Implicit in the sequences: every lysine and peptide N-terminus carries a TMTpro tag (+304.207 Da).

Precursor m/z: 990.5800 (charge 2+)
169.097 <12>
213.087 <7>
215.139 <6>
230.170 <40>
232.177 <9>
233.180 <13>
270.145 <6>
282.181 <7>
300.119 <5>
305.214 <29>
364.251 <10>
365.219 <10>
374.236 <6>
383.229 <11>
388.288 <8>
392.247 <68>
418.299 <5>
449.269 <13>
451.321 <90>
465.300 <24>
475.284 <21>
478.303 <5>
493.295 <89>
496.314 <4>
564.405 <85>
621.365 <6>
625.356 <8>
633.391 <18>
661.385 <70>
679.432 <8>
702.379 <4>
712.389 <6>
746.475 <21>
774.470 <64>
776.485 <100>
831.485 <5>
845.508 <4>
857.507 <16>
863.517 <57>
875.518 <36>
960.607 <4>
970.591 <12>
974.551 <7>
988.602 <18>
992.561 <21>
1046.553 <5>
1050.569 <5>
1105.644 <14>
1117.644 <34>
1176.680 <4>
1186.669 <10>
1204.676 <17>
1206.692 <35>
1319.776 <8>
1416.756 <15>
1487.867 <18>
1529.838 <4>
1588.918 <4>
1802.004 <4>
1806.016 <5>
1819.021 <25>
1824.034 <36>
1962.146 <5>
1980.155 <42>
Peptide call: STPAITLESPDIK
Probability: 99%
Alternative assignments: none close
Modified residues: only the fixed ones | Molecular formula: C76[13C]14H152N16[15N]4O28 | Mass error: +0.9 ppm | Share of listed intensity explained: 84% | Observed mass: 1979.145 Da | Residues the ladder does not order: P3-A4
Ion assignments: 169.097 [PA internal] | 213.087 [PD internal] | 215.139 [IT internal] | 270.145 [TPA internal] | 282.181 [PAI internal] | 300.119 [SPD internal] | 305.214 [whole tag] | 364.251 [a1] | 383.229 [TPAI internal] | 392.247 [b1] | 451.321 [y1] | 465.300 [a2] | 475.284 [b2-H2O] | 493.295 [b2] | 496.314 [PAITL internal] | 564.405 [y2] | 625.356 [PAITLE internal] | 633.391 [a4] | 661.385 [b4] | 679.432 [y3] | 746.475 [a5] | 774.470 [b5] | 776.485 [y4] | 845.508 [y5-H2O] | 857.507 [b6-H2O] | 863.517 [y5] | 875.518 [b6] | 960.607 [a7] | 970.591 [b7-H2O] | 974.551 [y6-H2O] | 988.602 [b7] | 992.561 [y6] | 1105.644 [y7] | 1117.644 [b8] | 1176.680 [a9] | 1186.669 [b9-H2O] | 1204.676 [b9] | 1206.692 [y8] | 1319.776 [y9] | 1416.756 [b11] | 1487.867 [y11] | 1529.838 [b12] | 1588.918 [y12] | 1980.155 [precursor]

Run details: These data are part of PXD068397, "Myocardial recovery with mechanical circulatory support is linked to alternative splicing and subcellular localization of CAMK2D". Biological source: Homo sapiens. Heart tissue reduced/alkylated (TCEP, chloroacetamide), SP3 Lys-C/trypsin digestion, TiO2 then Fe-NTA phosphopeptide enrichment, TMTpro labelling, high-pH reversed-phase fractionation into 12 fractions, nanoLC C18 on Q Exactive HF-X, DDA top15 HCD. The proteins had been digested by trypsin. What were the spectra measured on? Q Exactive HF-X. The peak lists were processed by MaxQuant, which moves fragments of known charge to their 1+ m/z.